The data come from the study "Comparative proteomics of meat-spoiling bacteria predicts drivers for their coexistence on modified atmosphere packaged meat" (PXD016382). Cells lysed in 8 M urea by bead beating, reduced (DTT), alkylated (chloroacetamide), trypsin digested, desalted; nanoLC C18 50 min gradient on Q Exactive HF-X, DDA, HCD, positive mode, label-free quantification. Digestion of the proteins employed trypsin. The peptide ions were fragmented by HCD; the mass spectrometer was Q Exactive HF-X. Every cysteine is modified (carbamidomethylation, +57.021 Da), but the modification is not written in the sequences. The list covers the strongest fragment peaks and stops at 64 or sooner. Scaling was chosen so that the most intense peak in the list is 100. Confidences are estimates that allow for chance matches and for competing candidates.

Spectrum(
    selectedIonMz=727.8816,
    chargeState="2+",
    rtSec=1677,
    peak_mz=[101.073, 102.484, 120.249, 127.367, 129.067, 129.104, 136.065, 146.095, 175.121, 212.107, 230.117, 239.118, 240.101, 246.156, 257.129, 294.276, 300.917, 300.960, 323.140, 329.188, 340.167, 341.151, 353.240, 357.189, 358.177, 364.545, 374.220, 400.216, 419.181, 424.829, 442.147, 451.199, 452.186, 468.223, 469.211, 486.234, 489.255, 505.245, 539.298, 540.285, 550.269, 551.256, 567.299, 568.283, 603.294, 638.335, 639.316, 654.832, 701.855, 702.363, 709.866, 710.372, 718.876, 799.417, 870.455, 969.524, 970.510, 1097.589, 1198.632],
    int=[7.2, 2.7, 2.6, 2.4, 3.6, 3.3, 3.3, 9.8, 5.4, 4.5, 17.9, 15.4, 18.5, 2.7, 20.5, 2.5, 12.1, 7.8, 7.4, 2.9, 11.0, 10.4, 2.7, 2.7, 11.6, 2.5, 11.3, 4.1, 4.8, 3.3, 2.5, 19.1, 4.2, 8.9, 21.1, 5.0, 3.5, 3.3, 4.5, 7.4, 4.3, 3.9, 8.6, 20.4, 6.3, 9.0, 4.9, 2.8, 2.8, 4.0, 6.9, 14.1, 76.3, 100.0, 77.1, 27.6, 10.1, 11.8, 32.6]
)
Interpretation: QQTQVAPVNDQAR
Confidence: secure, 99%
Chemical formula: C59H99N21O22 | Calculated mass: 1453.7274 Da | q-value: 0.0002 | Protein: DNA mismatch repair protein MutL (mutL, A0A2X0S420) | Location: 339-351 | Species: Brochothrix thermosphacta | Measured neutral mass: 1453.749 Da | Residues the ladder does not order: N9-D10
Interpreted peaks: a1 (101.073) | y1 (175.121) | QT-H2O internal (212.107) | QT internal (230.117) | b2-H2O (239.118) | b2-NH3 (240.101) | y2 (246.156) | b2 (257.129) | TQV internal (329.188) | b3-H2O (340.167) | b3-NH3 (341.151) | y3-NH3 (357.189) | b3 (358.177) | y3 (374.220) | y7^2 (400.216) | b4-H2O (468.223) | b4-NH3 (469.211) | b4 (486.234) | y10-H2O^2 (540.285) | b5-H2O (567.299) | b5-NH3 (568.283) | y5 (603.294) | b6-H2O (638.335) | b6-NH3 (639.316) | y6 (702.363) | parent-H2O^2 (718.876) | y7 (799.417) | y8 (870.455) | y9 (969.524) | y10 (1097.589) | y11 (1198.632)